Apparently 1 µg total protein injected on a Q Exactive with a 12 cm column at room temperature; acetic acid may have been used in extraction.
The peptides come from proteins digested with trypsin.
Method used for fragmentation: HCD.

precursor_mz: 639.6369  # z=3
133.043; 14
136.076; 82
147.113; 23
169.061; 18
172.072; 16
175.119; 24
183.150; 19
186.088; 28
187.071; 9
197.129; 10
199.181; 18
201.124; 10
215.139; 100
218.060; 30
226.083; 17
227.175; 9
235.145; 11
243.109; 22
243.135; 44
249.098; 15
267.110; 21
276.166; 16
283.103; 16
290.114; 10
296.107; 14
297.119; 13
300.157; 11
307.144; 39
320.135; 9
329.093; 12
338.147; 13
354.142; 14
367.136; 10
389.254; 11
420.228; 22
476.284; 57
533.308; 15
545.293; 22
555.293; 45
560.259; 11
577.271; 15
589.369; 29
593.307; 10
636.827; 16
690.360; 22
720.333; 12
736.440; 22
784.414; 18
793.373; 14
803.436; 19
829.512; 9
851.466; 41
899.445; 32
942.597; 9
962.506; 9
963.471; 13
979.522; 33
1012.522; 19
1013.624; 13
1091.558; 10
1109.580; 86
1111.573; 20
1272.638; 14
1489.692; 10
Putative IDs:
- LEGQGC(cam)YPIDNHLLC(cam)K 99%
PTMs: carbamidomethylation on C6 and carbamidomethylation on C15
Calculated monoisotopic mass: 1915.8921 Da
Error: -1.7 ppm
Share of listed intensity explained: 57%
Bond coverage: 12 of 15
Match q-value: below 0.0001
Order not fixed by the main ion series: L1-E2, G5-C6, N11-H12
Identified fragments: 133.043 = immonium C(cam) | 136.076 = immonium Y | 147.113 = y1+ | 169.061 = int. EG-H2O | 186.088 = int. GQ | 187.071 = int. EG | 199.181 = int. LL-CO | 215.139 = a2+ | 218.060 = int. GC(cam) | 227.175 = int. LL | 243.109 = int. GQG | 243.135 = b2+ | 290.114 = y2-NH3+ | 300.157 = b3+ | 307.144 = y2+ | 367.136 = int. DNH | 420.228 = y3+ | 533.308 = y4+ | 555.293 = y9++ | 577.271 = int. PIDNH | 636.827 = y10++ | 690.360 = int. PIDNHL | 784.414 = y6+ | 899.445 = y7+ | 1012.522 = y8+ | 1091.558 = y9-H2O+ | 1109.580 = y9+ | 1272.638 = y10+ | 1489.692 = y12+